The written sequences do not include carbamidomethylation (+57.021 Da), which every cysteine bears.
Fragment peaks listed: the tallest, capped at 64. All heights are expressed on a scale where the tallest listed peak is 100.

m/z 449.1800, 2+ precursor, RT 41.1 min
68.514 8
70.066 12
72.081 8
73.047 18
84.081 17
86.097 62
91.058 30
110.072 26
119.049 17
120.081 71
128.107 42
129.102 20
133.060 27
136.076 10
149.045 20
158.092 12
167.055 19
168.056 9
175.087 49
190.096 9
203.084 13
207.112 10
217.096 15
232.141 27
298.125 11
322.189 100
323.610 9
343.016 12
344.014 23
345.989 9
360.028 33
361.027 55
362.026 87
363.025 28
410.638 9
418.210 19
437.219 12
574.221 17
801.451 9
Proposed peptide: EGNCDFR
Match probability: 0.85
Not ruled out: other (0.15)
Modifications: only the fixed ones
Molecular formula: C35H52N12O14S
Calculated mass: 896.3447 Da
Mass error: +0.9 ppm
Intensity explained: 20%
Residues the ladder does not order: E1-C4, F6-R7
Fragment assignments: 120.081: immonium F, 158.092: y1-NH3, 322.189: y2, 437.219: y3

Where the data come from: This sample is of Streptococcus pneumoniae TIGR4 origin. Purified 70S ribosomes were lysed in LDS buffer with nuclease. 20 µg of protein was run partway into a 10% Bis-Tris gel and Coomassie stained. Each lane was cut into three slices and digested with trypsin. LC-MS/MS on a Q Exactive HF. Peptides were produced with trypsin as the protease. The instrument used was Q Exactive HF.